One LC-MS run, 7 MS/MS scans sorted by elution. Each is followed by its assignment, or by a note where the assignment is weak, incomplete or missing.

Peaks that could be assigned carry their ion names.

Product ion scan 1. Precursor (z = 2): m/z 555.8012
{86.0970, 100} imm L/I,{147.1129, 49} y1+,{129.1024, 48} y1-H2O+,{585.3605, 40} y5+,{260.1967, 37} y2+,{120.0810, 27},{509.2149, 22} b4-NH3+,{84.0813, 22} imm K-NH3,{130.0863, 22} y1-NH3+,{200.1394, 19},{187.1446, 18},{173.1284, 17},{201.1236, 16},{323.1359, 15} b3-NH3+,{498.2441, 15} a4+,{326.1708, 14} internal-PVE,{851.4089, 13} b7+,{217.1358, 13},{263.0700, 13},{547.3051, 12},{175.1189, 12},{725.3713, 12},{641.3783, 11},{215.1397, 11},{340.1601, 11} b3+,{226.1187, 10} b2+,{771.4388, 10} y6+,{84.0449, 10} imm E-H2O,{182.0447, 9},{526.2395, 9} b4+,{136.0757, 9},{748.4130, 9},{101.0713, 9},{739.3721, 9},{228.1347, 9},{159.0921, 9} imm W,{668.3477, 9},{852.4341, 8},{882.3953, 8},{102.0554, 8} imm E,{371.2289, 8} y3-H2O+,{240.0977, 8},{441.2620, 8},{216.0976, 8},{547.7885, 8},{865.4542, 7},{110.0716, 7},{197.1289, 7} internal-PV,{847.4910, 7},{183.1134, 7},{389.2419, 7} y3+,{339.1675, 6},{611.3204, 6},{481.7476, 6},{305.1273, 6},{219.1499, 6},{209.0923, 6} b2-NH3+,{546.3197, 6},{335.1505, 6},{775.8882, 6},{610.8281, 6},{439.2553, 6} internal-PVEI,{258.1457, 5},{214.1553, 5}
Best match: KN[Ammonia-loss]NWPVEIK (moderate); alternatively KNN[Ammonia-loss]WPVEIK (very weak)
Positional isomers that this scan does not fully resolve.
Precursor neutral mass: 1109.588 Da

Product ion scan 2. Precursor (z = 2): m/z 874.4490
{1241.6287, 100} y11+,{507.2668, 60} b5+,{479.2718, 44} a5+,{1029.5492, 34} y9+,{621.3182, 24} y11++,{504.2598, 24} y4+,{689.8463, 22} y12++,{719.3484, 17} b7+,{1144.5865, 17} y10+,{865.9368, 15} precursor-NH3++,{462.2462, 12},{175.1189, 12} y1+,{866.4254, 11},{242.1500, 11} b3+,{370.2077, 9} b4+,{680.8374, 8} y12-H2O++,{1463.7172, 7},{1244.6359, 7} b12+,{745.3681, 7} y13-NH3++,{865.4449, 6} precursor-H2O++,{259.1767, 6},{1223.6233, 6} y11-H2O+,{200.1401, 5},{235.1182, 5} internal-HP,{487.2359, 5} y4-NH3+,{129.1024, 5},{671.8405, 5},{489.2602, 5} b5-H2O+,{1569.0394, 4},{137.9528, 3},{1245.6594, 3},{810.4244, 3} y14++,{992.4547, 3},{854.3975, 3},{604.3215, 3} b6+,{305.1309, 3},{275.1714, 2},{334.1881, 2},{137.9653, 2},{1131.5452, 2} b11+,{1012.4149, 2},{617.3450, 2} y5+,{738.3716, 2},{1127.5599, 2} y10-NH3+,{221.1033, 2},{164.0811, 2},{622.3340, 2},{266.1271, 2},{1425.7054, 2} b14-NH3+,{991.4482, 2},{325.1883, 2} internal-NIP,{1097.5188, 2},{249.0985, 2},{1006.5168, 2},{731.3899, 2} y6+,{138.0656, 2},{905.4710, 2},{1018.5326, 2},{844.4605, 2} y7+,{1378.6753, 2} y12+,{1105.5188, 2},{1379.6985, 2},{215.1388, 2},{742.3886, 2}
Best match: AGLQHPN[Deamidated]GQLNIPTMR (very strong)
Modified residues: deamidation on N7
Protein match: Uncharacterized protein (PSYICH_LOCUS75, A0A9P0G6J4)
Precursor neutral mass: 1746.883 Da

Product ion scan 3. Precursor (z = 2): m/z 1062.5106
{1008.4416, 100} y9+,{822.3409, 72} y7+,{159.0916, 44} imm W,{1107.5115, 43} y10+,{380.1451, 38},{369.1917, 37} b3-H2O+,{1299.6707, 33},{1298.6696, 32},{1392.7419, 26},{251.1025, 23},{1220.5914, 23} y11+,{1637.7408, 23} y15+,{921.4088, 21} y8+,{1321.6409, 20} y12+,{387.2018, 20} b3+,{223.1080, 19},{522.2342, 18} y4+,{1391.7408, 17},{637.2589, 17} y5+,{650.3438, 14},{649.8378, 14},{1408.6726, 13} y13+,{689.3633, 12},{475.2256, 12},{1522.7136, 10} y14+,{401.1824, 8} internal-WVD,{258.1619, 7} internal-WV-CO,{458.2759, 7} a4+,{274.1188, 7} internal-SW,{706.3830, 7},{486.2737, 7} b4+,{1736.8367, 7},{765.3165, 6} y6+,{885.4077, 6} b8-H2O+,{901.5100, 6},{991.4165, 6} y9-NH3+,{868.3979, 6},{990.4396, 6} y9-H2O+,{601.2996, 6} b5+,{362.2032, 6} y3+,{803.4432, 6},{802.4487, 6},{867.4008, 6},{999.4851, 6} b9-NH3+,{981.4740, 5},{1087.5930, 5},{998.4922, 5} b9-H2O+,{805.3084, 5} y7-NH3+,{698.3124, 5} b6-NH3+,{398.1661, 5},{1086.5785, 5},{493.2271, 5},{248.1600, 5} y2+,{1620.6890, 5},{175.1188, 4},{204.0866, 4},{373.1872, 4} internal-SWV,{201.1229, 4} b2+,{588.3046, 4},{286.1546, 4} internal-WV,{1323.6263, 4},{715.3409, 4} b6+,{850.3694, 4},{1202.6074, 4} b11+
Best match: LSWVDNSTLVSVGQDC[Carbamidomethyl]NTK via the M+1 peak (very strong)
Modified residues: carbamidomethylation on C16
Protein match: Actin-interacting protein 1 (PSYICH_LOCUS10029, A0A9P0GHV1)
Precursor neutral mass: 2123.007 Da (M+1 peak)

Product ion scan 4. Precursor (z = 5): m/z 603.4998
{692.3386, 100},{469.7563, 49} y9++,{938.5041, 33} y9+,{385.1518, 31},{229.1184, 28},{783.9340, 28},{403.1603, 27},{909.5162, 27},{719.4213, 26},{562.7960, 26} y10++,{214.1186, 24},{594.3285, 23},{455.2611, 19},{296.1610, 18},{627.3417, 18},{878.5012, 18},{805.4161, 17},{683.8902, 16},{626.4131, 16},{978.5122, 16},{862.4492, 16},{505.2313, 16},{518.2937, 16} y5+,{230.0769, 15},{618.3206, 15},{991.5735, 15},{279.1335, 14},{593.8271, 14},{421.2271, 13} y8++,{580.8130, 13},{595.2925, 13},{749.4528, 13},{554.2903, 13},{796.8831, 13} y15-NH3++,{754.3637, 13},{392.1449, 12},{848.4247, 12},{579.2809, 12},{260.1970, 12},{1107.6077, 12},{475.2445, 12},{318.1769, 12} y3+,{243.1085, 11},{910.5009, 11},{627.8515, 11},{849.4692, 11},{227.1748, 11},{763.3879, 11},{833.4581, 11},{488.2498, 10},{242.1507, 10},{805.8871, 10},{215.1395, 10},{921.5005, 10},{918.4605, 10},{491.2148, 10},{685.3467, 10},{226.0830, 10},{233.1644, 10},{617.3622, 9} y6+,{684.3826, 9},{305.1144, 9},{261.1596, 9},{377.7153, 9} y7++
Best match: GINDVEFHLITYGGENQWPSHVTVNGK via the M+2 peak (moderate); alternatively GINDVEFHLITYGGEN[Deamidated]QWPSHVTVNGK via the M+1 peak (very weak)
The 1 Da shift has two readings: isotope or deamidation.
Protein match: Apolipophorin (PSYICH_LOCUS3168, A0A9P0CET2)
Precursor neutral mass: 3012.463 Da (M+2 peak)

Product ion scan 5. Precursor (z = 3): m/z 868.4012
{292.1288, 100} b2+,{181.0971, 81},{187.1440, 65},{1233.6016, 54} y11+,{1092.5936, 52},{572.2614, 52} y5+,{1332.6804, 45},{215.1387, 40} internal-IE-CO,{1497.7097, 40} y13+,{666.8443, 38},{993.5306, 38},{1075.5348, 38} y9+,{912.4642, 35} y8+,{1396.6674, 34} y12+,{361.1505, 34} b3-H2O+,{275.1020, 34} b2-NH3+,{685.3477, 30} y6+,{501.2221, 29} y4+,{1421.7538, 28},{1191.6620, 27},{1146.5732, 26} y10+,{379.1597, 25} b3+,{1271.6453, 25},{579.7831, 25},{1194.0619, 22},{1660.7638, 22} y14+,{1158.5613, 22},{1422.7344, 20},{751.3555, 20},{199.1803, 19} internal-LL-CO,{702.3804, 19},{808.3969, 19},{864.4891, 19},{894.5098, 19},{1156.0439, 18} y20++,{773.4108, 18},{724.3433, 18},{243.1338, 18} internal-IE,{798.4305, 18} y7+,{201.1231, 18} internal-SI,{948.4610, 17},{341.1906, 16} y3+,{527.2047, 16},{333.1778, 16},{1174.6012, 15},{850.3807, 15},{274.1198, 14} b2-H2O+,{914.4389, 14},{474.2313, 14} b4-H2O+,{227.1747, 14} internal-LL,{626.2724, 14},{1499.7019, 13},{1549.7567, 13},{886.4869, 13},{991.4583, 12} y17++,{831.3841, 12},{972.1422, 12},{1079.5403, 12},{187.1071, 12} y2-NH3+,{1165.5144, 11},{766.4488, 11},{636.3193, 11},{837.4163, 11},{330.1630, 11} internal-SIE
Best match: YQSIESSFYTYSAYNLLAC[Carbamidomethyl]HGK via the M+1 peak (very strong)
Modified residues: carbamidomethylation on C19
Protein match: Dolichyl-diphosphooligosaccharide--protein glycosyltransferase subunit 2 (PSYICH_LOCUS5376, A0A9P0CQR2)
Precursor neutral mass: 2602.182 Da (M+1 peak)

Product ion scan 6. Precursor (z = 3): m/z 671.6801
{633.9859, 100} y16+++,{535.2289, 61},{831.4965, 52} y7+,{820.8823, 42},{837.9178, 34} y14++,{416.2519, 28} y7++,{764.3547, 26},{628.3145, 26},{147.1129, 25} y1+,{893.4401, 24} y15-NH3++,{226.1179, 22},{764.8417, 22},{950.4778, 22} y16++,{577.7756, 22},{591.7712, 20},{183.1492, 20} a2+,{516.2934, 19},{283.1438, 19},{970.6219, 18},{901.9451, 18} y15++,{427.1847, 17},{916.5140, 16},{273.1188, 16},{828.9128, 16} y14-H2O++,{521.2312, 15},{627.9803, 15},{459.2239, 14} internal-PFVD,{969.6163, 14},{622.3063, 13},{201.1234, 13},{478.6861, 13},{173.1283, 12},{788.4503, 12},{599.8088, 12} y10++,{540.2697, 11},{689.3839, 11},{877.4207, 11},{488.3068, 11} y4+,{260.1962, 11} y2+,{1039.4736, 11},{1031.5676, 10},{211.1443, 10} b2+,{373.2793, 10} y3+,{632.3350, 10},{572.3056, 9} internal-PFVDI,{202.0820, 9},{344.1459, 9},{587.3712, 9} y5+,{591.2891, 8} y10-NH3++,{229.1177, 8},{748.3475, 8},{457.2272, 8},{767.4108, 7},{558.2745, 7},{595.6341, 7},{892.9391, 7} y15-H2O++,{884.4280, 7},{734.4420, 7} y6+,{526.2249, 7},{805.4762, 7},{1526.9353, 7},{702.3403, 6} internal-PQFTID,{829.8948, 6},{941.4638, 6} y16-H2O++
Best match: LPQFTIDSEIPFVDILK, carrying a calcium ion in place of two protons (+37.947 Da) at an undetermined site (strong)
Protein match: Serpin domain-containing protein (PSYICH_LOCUS8965, A0A9P0GFL0)
Precursor neutral mass: 2012.018 Da

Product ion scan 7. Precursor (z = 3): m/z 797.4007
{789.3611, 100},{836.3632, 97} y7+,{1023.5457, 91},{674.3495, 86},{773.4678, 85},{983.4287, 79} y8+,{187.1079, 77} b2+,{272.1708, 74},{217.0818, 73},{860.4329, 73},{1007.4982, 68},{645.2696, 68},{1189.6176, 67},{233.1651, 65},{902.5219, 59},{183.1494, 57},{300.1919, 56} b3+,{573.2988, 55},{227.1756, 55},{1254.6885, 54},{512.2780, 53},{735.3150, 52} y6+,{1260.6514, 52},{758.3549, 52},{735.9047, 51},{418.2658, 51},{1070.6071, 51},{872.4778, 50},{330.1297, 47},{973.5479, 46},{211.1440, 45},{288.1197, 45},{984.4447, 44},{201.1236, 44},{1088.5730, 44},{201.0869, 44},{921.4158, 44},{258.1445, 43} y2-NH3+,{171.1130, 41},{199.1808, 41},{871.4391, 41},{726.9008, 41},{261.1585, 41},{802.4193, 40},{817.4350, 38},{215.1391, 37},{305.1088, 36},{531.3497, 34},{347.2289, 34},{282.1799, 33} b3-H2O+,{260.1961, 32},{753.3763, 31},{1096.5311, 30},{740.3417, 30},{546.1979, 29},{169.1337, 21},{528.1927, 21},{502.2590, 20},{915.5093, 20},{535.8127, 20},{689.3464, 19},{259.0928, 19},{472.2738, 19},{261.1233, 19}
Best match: SVLASVSPYLFELFTTDEDQK via the M+1 peak (strong)
Modified residues: none
Protein match: BTB domain-containing protein (PSYICH_LOCUS2005, A0A9P0G376)
Precursor neutral mass: 2389.180 Da (M+1 peak)

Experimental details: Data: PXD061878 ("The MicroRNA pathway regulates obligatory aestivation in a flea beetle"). Species of origin: Psylliodes chrysocephalus. Experimental condition: material: whole body, adult females (pool of 4). Protease for the digest: trypsin. Instrument: Q Exactive (fragmentation by HCD).